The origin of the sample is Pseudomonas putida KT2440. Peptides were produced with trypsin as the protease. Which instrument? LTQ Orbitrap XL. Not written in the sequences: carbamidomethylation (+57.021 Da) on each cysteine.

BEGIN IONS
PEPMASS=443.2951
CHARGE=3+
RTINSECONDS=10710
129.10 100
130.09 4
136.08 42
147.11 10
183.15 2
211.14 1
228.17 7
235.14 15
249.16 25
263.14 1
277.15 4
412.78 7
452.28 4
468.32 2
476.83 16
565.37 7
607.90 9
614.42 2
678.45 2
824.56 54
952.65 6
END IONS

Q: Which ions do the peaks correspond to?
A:
129.10: y1-H2O+
824.56: y7+
136.08: Y immonium
249.16: a2+
476.83: y8++
235.14: int(YV-CO)
147.11: y1+
607.90: y10++
228.17: int(VK)
412.78: y7++
565.37: int(PLLQL)
952.65: y8+
130.09: y1-NH3+
452.28: int(PLLQ)
277.15: b2+
183.15: int(PL-CO)
468.32: y8-NH3++
614.42: y5+
678.45: int(PLLQLI)
211.14: int(PL)
263.14: int(YV)

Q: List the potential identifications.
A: IYVKPLLQLIK (0.99)

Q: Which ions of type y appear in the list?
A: y1, y5, y7, y8 and y10.

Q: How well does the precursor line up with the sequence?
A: Calc. m/z 443.2952, error -0.3 ppm.

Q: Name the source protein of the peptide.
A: Phosphoribosylformylglycinamidine cyclo-ligase (purM, Q88MA9), residues 228 to 238.

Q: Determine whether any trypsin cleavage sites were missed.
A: Zero missed sites.